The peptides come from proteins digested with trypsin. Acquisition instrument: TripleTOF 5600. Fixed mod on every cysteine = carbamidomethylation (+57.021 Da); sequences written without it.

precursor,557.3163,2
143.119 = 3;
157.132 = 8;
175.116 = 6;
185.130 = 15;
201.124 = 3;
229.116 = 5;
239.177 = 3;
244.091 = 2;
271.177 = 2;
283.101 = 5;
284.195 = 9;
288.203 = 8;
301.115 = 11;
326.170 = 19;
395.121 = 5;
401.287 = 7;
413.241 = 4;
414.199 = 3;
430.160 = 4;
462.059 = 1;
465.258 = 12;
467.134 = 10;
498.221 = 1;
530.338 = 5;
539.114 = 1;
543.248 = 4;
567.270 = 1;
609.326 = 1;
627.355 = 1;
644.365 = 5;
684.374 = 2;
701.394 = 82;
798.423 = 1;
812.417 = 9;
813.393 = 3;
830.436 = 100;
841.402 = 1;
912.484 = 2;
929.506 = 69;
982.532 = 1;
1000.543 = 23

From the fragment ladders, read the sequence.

With a charge of 2+, the precursor at m/z 557.3163 amounts to 1112.618 Da as a neutral molecule.

Beginning at water plus a proton (19.018), read the y ions from the C-terminus:
y1 175.116: +156.098 = R
y2 288.203: +113.087 = L/I
y3 401.287: +113.084 = L/I
y4 530.338: +129.051 = E
y5 644.365: +114.027 = N
y6 701.394: +57.029 = G
y7 830.436: +129.042 = E
y8 929.506: +99.070 = V
y9 1000.543: +71.037 = A
From the last y ion to the intact peptide (MH+): 113.08 = L/I

b-ion ladder, read starting at the N-terminus, from a single proton (1.007):
b2 185.130: +184.123 = a gap that may be A + L/I (this step gives no order)
b3 284.195: +99.065 = V
b4 413.241: +129.046 = E

The peptide matched here is LAVEGNEIIR; its mass is calculated as 1112.619 Da. Note that the steps do not separate L from I.

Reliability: 99%
Ion assignments: y7+ 830.436, y6+ 701.394, y8+ 929.506, y9+ 1000.543, b2+ 185.130, y8++ 465.258, int(EGN) 301.115, y7-H2O+ 812.417, b3+ 284.195, a2+ 157.132, y2+ 288.203, y3+ 401.287, y1+ 175.116, int(EGN-H2O) 283.101, y4+ 530.338, y5+ 644.365, int(EGNE) 430.160, b4+ 413.241, int(GNEI) 414.199, y2-NH3+ 271.177, int(NE) 244.091, y6-NH3+ 684.374, y8-NH3+ 912.484, y5-NH3+ 627.355, b6-NH3+ 567.270, y9-H2O+ 982.532